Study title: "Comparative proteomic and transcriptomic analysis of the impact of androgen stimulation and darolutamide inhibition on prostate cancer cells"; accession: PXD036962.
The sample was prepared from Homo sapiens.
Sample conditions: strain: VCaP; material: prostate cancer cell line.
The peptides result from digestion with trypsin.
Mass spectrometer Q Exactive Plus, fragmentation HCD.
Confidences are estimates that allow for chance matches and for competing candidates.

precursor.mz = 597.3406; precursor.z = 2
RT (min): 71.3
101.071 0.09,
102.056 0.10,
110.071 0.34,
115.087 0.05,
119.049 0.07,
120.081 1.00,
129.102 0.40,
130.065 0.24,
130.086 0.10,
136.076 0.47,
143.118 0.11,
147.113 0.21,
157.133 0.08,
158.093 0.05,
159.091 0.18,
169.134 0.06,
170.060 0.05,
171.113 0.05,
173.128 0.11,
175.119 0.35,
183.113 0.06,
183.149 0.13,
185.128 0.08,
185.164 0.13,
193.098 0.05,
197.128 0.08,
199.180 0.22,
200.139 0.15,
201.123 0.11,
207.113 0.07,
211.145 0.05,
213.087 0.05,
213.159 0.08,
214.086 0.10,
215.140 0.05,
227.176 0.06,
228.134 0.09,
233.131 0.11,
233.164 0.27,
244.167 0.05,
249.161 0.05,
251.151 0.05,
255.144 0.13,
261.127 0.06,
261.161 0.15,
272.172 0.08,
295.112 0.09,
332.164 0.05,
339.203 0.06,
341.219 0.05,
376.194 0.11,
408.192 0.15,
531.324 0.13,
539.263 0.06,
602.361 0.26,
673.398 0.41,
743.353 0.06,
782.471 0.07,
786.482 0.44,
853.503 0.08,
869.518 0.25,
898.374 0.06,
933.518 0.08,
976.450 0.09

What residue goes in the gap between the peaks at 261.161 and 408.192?
Delta = 147.031; match: methionine (M) with oxidation (residue mass 147.035).

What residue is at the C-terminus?
Arginine (R).

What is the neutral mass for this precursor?
Taking the proton mass 1.00728 off the m/z and then multiplying by 2 gives 1192.667 Da.

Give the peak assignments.
imm F = 120.081 | y1-NH3 = 158.093 | y1 = 175.119 | a2 = 233.164 | b2 = 261.161 | internal M[Oxidation]LA = 332.164 | b3 = 408.192 | y5 = 531.324 | y6 = 602.361 | y7 = 673.398 | y8 = 786.482 | y9-CH4SO = 869.518 | y9 = 933.518

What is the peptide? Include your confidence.
1. IFM[Oxidation]LAASVGIR | near certain, 99%

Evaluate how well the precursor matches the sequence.
Theoretical m/z = 597.3392, thus error = +2.4 ppm.

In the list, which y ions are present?
y1, y5, y6, y7, y8 and y9.

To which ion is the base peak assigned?
m/z 120.081 represents imm F, namely the immonium ion of phenylalanine.

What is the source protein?
Zinc finger and BTB domain-containing protein 10 (ZBTB10, Q96DT7), residues 786 to 796.